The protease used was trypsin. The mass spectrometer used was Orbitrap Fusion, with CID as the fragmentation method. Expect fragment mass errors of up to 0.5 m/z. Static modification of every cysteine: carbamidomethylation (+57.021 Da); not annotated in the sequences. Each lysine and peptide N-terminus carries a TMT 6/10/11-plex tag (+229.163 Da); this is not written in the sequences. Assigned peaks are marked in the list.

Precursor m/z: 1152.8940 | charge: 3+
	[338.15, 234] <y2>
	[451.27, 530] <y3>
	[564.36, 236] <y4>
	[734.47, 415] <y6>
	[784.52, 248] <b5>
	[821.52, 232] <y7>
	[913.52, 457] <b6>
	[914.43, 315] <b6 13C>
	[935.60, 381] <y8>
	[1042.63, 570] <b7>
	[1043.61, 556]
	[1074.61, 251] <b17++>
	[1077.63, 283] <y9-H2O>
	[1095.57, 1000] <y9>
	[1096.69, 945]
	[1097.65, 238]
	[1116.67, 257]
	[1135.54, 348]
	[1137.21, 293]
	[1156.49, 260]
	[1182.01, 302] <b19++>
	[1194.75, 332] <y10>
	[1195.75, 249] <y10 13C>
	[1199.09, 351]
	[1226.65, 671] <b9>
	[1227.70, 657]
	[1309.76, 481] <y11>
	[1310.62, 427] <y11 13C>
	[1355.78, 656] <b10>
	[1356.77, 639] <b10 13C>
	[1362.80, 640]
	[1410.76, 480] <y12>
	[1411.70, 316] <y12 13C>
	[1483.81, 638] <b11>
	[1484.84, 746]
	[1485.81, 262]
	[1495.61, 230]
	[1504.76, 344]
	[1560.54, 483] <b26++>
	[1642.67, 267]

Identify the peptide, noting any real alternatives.
IQEALEELAEQGDDEFTDVCNSGLLLYR - 99%

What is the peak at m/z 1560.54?
What appears at m/z 1560.54 is b26++, namely the first 26 residues (IQEALEELAEQGDDEFTDVCNSGLLL), charge 2+.